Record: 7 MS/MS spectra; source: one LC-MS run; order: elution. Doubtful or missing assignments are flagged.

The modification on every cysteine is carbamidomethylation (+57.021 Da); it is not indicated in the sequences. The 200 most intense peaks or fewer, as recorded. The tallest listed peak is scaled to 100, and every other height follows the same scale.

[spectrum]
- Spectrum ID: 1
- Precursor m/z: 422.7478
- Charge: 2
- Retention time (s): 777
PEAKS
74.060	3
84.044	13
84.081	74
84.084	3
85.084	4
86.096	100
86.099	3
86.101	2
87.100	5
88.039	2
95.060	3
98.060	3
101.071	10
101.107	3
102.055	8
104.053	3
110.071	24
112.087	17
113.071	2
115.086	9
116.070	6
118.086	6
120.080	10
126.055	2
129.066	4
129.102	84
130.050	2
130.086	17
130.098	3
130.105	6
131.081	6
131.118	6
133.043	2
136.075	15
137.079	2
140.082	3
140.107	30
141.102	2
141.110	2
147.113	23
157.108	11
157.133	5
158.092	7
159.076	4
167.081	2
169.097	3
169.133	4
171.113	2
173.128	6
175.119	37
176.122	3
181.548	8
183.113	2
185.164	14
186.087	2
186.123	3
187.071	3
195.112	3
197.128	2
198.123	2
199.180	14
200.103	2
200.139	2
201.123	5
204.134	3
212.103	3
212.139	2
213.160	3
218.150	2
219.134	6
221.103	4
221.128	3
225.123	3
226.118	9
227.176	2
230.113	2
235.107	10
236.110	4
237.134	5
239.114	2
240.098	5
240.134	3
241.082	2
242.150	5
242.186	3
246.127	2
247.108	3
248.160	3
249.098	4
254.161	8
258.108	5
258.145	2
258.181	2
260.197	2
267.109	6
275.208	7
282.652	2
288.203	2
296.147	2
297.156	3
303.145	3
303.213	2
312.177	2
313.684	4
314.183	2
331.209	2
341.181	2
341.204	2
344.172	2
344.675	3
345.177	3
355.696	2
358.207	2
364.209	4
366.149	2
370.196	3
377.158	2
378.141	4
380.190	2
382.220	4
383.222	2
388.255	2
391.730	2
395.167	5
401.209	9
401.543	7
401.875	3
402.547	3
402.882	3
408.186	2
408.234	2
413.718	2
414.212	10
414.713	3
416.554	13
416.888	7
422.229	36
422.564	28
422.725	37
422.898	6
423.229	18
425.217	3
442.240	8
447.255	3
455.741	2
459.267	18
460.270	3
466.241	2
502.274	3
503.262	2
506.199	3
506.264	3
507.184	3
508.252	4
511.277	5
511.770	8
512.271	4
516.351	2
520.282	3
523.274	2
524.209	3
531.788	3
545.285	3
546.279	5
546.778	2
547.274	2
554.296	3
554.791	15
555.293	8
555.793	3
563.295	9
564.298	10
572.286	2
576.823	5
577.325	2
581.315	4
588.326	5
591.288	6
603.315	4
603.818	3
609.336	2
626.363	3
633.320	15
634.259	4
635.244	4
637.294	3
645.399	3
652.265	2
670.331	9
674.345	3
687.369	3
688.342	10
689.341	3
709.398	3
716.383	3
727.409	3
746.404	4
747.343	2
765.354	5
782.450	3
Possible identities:
#1 KGQQK[+56.0262]TV (prob. 40%)
Assigned peaks:
y1	118.086
y2	219.134
b2	186.123
b4	442.240
b5	626.363
b5(2+)	313.684
b6	727.409
b6(2+)	364.209
y2-H2O	201.123
b2-NH3	169.097
b3-NH3	297.156
b4-NH3	425.217
b5-NH3	609.336
b6-H2O	709.398
b6-NH3(2+)	355.696
a1	101.107
immonium T	74.060
immonium Q-NH3	84.044
immonium K-NH3	84.081
immonium Q	101.071
immonium K-NH3 isotope	85.084
b5(2+) isotope	314.183

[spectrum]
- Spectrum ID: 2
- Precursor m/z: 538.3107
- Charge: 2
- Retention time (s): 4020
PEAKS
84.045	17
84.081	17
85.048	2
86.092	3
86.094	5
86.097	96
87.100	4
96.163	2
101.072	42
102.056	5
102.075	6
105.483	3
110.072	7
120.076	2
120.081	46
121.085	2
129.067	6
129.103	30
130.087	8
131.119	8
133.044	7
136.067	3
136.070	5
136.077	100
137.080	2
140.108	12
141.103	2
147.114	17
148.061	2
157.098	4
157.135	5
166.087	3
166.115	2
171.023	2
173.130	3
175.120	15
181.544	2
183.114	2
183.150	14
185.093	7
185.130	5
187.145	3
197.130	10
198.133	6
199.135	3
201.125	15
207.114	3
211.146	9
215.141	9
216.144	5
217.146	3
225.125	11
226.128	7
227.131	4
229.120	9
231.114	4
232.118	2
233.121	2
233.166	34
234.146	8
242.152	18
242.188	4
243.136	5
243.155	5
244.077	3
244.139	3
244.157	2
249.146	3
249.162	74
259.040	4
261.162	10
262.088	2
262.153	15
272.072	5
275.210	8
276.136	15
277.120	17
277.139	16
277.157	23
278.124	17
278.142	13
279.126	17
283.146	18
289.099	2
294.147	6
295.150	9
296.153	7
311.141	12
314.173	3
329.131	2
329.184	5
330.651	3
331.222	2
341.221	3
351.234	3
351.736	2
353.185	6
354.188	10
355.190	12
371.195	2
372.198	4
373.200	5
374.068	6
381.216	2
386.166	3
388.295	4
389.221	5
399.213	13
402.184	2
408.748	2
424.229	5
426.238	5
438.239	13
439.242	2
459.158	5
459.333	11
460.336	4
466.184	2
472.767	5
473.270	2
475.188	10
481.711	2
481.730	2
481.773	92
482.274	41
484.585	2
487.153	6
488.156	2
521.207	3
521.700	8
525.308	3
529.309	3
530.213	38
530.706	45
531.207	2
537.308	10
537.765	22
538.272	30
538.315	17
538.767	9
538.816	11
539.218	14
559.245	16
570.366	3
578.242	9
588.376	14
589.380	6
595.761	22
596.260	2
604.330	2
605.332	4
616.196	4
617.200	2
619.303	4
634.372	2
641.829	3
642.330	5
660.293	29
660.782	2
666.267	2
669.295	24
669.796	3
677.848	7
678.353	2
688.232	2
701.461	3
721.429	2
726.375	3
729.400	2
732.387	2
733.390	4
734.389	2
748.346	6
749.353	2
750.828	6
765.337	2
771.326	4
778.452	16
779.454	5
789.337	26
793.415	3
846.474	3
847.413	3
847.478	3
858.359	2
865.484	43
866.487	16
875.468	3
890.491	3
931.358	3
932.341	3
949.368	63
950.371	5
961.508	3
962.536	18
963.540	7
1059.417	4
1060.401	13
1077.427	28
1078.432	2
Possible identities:
#1 LPSGK[+56.0262]VGFSK (prob. 90%)
Assigned peaks:
y1	147.114
y2	234.146
y3	381.216
y4	438.239
y6	721.429
y7	778.452
y8	865.484
y9	962.536
y9(2+)	481.773
b2	211.146
y1-H2O	129.103
y1-NH3	130.087
y8-H2O	847.478
y9-H2O(2+)	472.767
b5-H2O(2+)	261.162
a2	183.150
parent-H2O(2+)	529.309
parent(2+)	538.315
internal SGK[+56.0262]	329.184
internal GK[+56.0262]V	341.221
internal PSGK[+56.0262]	426.238
internal PSGK[+56.0262]V	525.308
immonium K-NH3	84.081
immonium L/I	86.097
immonium F	120.081
immonium L/I isotope	87.100
immonium F isotope	121.085
y4 isotope	439.242
y9-H2O(2+) isotope	473.270
y9(2+) isotope	482.274
parent(2+) isotope	538.816
y7 isotope	779.454
y8 isotope	866.487
y9 isotope	963.540

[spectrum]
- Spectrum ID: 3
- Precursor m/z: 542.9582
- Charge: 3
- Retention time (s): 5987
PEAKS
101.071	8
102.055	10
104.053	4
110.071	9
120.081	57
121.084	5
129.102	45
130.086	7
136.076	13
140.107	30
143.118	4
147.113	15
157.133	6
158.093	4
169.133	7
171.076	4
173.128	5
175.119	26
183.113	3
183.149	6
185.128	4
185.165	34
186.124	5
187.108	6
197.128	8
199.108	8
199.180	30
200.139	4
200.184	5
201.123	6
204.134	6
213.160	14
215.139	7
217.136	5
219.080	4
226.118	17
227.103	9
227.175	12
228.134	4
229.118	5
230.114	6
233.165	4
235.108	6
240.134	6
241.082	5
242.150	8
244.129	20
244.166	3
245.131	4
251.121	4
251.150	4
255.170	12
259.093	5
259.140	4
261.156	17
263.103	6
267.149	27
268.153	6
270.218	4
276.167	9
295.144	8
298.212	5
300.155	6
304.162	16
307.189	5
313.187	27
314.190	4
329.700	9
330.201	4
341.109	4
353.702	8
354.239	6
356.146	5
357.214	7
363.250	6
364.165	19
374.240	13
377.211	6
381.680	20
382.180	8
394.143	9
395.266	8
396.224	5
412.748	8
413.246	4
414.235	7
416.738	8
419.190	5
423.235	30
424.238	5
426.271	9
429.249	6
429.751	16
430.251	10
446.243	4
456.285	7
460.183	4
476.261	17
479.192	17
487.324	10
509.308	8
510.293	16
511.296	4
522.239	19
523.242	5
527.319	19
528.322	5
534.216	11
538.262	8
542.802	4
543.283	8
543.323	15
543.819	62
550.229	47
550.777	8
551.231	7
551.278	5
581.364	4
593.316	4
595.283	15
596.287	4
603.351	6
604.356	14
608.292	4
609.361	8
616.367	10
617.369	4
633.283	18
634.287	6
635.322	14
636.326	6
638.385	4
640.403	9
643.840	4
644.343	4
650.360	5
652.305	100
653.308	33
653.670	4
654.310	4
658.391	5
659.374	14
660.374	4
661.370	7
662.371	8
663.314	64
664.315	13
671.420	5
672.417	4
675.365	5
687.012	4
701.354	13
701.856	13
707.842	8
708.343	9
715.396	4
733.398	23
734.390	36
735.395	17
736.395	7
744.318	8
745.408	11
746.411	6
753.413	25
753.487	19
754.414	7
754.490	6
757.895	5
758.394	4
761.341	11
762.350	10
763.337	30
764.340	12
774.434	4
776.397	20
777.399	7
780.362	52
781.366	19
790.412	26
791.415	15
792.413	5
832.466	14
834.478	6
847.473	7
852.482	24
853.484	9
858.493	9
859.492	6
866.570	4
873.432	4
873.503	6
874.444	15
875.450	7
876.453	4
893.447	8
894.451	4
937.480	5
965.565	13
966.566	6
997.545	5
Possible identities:
#1 GAK[+56.0262]LTPEEEEILNK (prob. 80%)
Assigned peaks:
y1	147.113
y2	261.156
y3	374.240
y4	487.324
y4(2+)	244.166
y5	616.367
y6	745.408
y7	874.444
y9(2+)	550.777
b3	313.187
b4	426.271
b5	527.319
b7	753.413
b7(2+)	377.211
y1-H2O	129.102
y1-NH3	130.086
y2-NH3	244.129
y3-NH3	357.214
b5-H2O	509.308
b5-NH3	510.293
a2	101.071
immonium E	102.055
y2-NH3 isotope	245.131
b3 isotope	314.190
b5-NH3 isotope	511.296
b5 isotope	528.322
y9(2+) isotope	551.278
y5 isotope	617.369
y6 isotope	746.411
b7 isotope	754.414
y7 isotope	875.450
y7 2nd isotope	876.453

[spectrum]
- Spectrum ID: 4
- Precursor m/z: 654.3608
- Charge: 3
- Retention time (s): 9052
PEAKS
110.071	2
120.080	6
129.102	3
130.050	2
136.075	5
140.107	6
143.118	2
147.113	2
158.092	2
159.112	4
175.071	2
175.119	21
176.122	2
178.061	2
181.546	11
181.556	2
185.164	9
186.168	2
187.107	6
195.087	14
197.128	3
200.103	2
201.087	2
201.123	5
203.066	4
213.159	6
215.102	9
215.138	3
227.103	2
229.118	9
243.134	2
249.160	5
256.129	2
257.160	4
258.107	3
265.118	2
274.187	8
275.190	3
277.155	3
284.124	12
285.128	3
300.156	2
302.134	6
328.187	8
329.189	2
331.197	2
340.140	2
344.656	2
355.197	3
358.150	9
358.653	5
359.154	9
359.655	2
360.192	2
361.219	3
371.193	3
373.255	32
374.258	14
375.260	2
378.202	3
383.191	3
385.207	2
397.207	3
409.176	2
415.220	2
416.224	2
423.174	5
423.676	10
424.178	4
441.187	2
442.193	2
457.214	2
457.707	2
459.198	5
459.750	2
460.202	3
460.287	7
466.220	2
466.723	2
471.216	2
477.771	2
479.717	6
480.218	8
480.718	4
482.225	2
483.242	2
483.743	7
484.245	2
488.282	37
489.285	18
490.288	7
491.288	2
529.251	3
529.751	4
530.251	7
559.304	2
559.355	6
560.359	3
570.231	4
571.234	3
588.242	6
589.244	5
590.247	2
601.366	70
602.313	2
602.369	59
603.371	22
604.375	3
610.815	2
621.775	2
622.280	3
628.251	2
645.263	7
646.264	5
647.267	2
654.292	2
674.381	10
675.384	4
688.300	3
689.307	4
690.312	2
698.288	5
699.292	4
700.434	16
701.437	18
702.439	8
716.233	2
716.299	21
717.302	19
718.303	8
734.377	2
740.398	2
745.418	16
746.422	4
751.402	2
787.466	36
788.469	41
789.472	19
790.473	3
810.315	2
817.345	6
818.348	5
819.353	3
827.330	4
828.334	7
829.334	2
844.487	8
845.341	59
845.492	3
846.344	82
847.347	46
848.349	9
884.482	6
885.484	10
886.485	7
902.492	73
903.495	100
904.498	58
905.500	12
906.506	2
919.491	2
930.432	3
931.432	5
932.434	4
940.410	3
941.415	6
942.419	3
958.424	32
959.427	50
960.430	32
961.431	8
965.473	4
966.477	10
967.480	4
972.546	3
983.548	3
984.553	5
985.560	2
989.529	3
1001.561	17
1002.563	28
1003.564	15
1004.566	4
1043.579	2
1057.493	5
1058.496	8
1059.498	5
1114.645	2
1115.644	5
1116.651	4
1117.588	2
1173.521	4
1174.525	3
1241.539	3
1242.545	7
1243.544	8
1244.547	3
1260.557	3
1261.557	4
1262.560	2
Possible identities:
#1 LYTLQDK[+56.0262]AQVADVVVSR (prob. 40%)
Assigned peaks:
y1	175.119
y3	361.219
y4	460.287
y5	559.355
y6	674.381
y7	745.418
y8	844.487
y9	972.546
y10	1043.579
b2	277.155
b3	378.202
b6	734.377
b7(2+)	459.750
b8	989.529
b9	1117.588
b13(2+)	751.402
y1-NH3	158.092
y9-H2O(2+)	477.771
b3-H2O	360.192
b5-NH3	602.313
a2	249.160
immonium Y	136.075
y1 isotope	176.122
y5 isotope	560.359
y6 isotope	675.384
y7 isotope	746.422
y8 isotope	845.492

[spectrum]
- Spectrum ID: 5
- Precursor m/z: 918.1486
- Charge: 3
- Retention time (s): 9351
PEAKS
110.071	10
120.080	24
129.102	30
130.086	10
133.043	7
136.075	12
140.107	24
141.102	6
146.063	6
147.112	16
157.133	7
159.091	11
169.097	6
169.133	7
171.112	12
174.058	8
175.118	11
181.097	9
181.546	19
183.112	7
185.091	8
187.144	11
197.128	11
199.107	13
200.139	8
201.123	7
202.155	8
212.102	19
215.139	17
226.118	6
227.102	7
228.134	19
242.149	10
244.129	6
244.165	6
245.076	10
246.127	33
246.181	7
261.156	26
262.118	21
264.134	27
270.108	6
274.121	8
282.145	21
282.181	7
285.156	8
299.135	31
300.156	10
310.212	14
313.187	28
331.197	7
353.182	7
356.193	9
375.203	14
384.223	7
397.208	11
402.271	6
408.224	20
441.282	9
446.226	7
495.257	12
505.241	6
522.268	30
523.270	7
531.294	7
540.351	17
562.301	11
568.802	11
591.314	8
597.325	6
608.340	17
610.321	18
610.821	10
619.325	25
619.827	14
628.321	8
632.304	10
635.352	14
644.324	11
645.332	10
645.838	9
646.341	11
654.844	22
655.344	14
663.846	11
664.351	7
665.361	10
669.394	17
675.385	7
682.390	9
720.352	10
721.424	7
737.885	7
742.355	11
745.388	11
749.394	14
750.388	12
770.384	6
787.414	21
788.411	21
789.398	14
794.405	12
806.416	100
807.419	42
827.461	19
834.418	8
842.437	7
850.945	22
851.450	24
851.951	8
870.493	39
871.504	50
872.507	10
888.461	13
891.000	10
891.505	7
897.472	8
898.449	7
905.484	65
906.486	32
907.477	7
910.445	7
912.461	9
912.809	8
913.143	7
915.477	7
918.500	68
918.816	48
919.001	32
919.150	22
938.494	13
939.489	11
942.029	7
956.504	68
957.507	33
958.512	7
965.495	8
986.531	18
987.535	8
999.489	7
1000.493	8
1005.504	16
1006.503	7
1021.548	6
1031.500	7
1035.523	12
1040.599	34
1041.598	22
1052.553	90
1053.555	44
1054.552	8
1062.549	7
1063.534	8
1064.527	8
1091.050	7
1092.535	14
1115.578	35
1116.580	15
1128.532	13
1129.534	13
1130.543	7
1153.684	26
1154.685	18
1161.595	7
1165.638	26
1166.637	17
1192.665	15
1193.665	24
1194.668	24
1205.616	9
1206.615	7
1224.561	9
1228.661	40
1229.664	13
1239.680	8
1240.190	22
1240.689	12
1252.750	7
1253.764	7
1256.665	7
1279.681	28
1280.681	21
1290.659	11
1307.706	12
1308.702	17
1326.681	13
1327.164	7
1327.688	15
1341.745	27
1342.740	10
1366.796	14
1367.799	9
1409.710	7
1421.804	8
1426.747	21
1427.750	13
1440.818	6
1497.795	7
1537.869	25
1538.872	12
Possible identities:
#1 K[+56.0262]QKVEGTEPTTAFNLFVGNLNFNK (prob. 80%)
#2 KQK[+56.0262]VEGTEPTTAFNLFVGNLNFNK (prob. 10%)
These differ only in where the modification sits.
Assigned peaks, assuming the first:
y1	147.112
y2	261.156
y3	408.224
y4	522.268
y5	635.352
y6	749.394
y6(2+)	375.203
y7	806.416
y8	905.484
y9	1052.553
y10	1165.638
y11	1279.681
y12	1426.747
y13	1497.795
b2	313.187
b3	441.282
b4	540.351
b5	669.394
b7	827.461
b8	956.504
b12	1326.681
b12(2+)	663.846
b14(2+)	794.405
b15(2+)	850.945
y1-H2O	129.102
y1-NH3	130.086
y2-NH3	244.129
y4-NH3	505.241
y8-NH3	888.461
y9-NH3	1035.523
y12-NH3	1409.710
y18-NH3(2+)	1005.504
b8-H2O	938.494
b10-H2O(2+)	568.802
b11-H2O(2+)	619.325
b12-H2O(2+)	654.844
b15-NH3(2+)	842.437
b16-H2O(2+)	915.477
b17-NH3(2+)	965.495
a1	157.133
internal PT-CO	171.112
internal PT-H2O	181.097
internal PT	199.107
internal NL-CO	200.139
internal EP	227.102
internal NL	228.134
internal FN	262.118
internal PTT-H2O	282.145
internal GNL	285.156
internal PTT	300.156
internal VGNL	384.223
internal PTTAFN	632.304
immonium F	120.080
y4 isotope	523.270
b11-H2O(2+) isotope	619.827
b12-H2O(2+) isotope	655.344
b12(2+) isotope	664.351
y7 isotope	807.419
b15(2+) isotope	851.450
b15(2+) 2nd isotope	851.951
y8 isotope	906.486
b8-H2O isotope	939.489
b8 isotope	957.507
b8 2nd isotope	958.512
y9 isotope	1053.555
y9 2nd isotope	1054.552
y10 isotope	1166.637
y11 isotope	1280.681
b12 isotope	1327.688
y12 isotope	1427.750

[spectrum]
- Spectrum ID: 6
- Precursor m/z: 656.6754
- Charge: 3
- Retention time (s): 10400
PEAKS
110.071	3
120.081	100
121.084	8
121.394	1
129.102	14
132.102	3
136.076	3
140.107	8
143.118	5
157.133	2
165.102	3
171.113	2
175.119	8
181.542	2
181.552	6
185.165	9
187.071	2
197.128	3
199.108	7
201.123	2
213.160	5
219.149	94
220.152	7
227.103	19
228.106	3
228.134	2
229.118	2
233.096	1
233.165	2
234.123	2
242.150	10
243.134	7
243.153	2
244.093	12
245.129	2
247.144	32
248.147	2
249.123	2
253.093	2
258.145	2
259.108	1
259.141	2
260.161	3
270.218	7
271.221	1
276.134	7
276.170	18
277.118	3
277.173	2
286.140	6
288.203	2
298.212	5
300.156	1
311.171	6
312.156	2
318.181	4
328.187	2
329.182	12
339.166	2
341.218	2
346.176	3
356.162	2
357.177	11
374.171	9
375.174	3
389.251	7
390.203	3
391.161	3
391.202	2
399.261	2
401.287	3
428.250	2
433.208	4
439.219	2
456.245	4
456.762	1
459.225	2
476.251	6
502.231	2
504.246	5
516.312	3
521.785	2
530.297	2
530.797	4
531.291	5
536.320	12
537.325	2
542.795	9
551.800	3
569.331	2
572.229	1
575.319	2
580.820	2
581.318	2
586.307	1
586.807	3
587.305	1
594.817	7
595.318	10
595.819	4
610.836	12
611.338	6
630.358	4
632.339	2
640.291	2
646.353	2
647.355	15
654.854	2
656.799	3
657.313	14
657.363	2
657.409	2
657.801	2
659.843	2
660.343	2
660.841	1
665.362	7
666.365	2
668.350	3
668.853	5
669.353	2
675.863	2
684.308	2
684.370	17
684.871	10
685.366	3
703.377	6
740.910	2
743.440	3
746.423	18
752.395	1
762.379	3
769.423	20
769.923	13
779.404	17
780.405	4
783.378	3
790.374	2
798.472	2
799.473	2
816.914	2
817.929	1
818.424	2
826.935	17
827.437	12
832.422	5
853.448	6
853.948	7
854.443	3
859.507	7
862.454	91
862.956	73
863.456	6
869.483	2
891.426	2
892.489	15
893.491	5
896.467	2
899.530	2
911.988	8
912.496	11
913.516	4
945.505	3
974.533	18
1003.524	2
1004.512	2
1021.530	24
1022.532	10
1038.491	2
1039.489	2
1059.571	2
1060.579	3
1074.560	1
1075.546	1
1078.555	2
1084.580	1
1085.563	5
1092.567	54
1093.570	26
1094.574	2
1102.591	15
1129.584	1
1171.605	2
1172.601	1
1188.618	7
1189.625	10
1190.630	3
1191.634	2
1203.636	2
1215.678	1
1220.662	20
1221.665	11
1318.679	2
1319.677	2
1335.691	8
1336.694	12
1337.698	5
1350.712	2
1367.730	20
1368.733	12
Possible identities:
#1 K[+56.0262]LTGKDVNFEFPEFQL (prob. 35%)
Assigned peaks:
y1	132.102
y2	260.161
b2	298.212
b3	399.261
b7	798.472
b8(2+)	456.762
b9(2+)	530.297
b10	1188.618
b10(2+)	594.817
b11	1335.691
b11(2+)	668.350
y2-H2O	242.150
y2-NH3	243.134
y3-NH3	390.203
y6-H2O	762.379
y7-H2O	891.426
y8-H2O	1038.491
b9-NH3(2+)	521.785
b10-NH3	1171.605
b10-NH3(2+)	586.307
b11-NH3(2+)	659.843
a1	157.133
a2	270.218
immonium F	120.081
immonium F isotope	121.084
y2-H2O isotope	243.153
a2 isotope	271.221
y3-NH3 isotope	391.202
b11-NH3(2+) isotope	660.343
b11-NH3(2+) 2nd isotope	660.841
b7 isotope	799.473
y8-H2O isotope	1039.489
b10-NH3 isotope	1172.601
b10 isotope	1189.625
b10 2nd isotope	1190.630
b10 3rd isotope	1191.634
b11 isotope	1336.694
b11 2nd isotope	1337.698

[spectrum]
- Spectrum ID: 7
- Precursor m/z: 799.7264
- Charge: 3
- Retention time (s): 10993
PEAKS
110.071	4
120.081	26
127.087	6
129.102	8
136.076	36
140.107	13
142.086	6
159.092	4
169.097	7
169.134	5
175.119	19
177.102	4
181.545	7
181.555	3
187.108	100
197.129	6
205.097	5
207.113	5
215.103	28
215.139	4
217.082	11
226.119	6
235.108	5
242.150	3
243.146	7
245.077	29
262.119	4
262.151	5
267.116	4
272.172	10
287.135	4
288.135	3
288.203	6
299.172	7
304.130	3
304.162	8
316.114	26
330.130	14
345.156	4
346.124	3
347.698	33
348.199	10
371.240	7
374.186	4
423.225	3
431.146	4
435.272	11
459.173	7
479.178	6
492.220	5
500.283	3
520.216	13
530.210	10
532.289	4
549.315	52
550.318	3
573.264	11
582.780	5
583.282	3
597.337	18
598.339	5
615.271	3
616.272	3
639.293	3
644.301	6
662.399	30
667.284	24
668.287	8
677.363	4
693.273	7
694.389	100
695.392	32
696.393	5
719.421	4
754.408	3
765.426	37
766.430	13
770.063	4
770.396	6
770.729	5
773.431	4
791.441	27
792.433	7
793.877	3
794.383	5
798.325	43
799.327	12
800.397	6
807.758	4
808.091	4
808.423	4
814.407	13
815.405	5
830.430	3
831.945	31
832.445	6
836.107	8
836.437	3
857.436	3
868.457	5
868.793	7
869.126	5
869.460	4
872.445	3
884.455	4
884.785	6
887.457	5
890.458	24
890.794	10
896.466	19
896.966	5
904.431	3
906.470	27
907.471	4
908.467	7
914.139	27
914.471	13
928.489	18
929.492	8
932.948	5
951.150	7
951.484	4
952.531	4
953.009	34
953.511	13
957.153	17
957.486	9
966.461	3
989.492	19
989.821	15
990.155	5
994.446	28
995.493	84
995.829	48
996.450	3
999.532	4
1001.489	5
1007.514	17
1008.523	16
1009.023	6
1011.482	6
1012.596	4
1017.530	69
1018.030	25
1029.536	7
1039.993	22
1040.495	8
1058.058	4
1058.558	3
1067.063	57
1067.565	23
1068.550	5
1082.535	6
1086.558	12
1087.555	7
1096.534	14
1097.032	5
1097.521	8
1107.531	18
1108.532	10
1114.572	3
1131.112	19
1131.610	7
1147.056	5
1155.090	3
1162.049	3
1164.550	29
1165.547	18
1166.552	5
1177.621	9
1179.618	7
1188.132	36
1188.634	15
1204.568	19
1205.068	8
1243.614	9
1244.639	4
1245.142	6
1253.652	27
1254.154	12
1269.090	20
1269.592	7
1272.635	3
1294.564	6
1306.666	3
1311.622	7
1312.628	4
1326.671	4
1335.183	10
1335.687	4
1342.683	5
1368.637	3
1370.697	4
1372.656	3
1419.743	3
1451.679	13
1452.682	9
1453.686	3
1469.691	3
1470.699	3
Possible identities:
#1 LN[-17.0265]DGHFMPVLGFGTYAPPEVPR (prob. 70%)
Assigned peaks:
y1	175.119
y2	272.172
y3	371.240
y4	500.283
y5	597.337
y5(2+)	299.172
y6	694.389
y6(2+)	347.698
y7	765.426
y8	928.489
y9	1029.536
y10	1086.558
b5	520.216
b6	667.284
b9	994.446
b10	1107.531
b11	1164.550
b11(2+)	582.780
b12	1311.622
b13	1368.637
b14	1469.691
y6-NH3	677.363
y10-H2O	1068.550
y12-H2O	1272.635
y16-NH3(2+)	857.436
b14-H2O	1451.679
a5	492.220
a6	639.293
internal GFG	262.119
internal PPEV	423.225
immonium H	110.071
immonium F	120.081
immonium Y	136.076
y6(2+) isotope	348.199
b11(2+) isotope	583.282
y5 isotope	598.339
b6 isotope	668.287
y6 isotope	695.392
y6 2nd isotope	696.393
y7 isotope	766.430
y8 isotope	929.492
y10 isotope	1087.555
b10 isotope	1108.532
b11 isotope	1165.547
b11 2nd isotope	1166.552
b12 isotope	1312.628
b14-H2O isotope	1452.682
b14-H2O 2nd isotope	1453.686
b14 isotope	1470.699

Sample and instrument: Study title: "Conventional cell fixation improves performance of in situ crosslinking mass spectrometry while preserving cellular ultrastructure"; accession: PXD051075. The study covers Escherichia coli and Homo sapiens. Live, formaldehyde-fixed or fixed+permeabilized A549 cells labeled with 1 mM NHS ester for 30 min, Tris-quenched, formaldehyde reversed by boiling, SP3 cleanup, trypsin digest, C18 ZipTip; nanoLC C18 50 cm, Orbitrap Eclipse DDA stepped HCD. Proteins were digested with trypsin. Acquisition details: instrument Orbitrap Eclipse, fragmentation HCD.